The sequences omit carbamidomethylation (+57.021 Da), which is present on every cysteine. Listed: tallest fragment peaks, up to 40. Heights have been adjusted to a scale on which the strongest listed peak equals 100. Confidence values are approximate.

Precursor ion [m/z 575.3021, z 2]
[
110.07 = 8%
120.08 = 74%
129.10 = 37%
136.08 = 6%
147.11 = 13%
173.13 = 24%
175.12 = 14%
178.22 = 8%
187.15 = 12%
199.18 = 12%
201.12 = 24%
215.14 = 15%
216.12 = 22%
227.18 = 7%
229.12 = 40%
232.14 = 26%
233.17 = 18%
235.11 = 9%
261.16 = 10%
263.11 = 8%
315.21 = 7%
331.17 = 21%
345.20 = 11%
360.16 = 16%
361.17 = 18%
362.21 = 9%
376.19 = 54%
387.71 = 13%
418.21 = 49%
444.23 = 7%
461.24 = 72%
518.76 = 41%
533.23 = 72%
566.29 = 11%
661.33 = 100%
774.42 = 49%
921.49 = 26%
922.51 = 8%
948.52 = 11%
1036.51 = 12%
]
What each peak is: 175.12 y1, 232.14 y2, 418.21 y4, 533.23 y5, 661.33 y6, 331.17 y6²⁺, 774.42 y7, 387.71 y7²⁺, 921.49 y8, 461.24 y8²⁺, 1036.51 y9, 518.76 y9²⁺, 229.12 b2, 376.19 b3, 201.12 a2, 566.29 p-H2O²⁺, 233.17 internal FL-CO, 235.11 internal DF-CO, 261.16 internal FL, 263.11 internal DF, 120.08 immonium F
Candidate peptides:
1. LDFLKDGEGR (prob. 99%)
Theoretical neutral mass: 1148.5826 Da | Matched intensity: 75% | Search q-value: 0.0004 | Specificity: one end was not made by the enzyme | Order taken from the database: G7-E8

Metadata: The sample: run type: standard; material: synthetic tryptic peptide pool. Tandem mass spectra were obtained on Orbitrap Fusion ETD by means of HCD fragmentation. These are synthetic peptides, not a digest.